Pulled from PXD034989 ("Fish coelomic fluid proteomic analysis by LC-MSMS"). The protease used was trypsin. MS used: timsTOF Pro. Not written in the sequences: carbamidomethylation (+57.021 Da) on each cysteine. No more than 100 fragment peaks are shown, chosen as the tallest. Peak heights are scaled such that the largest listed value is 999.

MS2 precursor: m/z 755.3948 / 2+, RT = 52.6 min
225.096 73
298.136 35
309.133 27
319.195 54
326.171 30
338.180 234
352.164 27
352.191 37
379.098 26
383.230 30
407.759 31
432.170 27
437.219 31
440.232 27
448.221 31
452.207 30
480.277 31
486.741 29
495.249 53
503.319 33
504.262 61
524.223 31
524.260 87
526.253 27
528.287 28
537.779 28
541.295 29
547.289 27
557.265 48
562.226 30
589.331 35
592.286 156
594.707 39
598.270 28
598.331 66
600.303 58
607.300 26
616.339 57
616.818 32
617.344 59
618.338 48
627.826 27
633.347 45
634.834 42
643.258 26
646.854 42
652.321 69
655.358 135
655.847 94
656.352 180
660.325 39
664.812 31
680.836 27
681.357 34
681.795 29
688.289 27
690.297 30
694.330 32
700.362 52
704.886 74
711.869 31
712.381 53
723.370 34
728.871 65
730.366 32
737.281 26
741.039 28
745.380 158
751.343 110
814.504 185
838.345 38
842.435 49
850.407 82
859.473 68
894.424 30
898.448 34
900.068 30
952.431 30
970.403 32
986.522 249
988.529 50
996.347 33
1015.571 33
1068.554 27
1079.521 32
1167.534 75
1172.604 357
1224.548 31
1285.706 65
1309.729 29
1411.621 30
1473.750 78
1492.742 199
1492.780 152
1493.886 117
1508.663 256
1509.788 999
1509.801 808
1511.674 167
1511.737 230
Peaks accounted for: y5 616.34, y6 745.38, y8 986.52, y9 1172.60, y10 1285.71, y11++ 711.87, b2 225.10, b3 338.18, b4 524.26, b5 652.32, y5-H2O 598.33, y10-NH3++ 634.83
Candidate: SHLWQLEAEQLR, firm, 99%
Modified residues: none; Calculated monoisotopic mass: 1508.7736 Da; Neutral mass: 1508.775 Da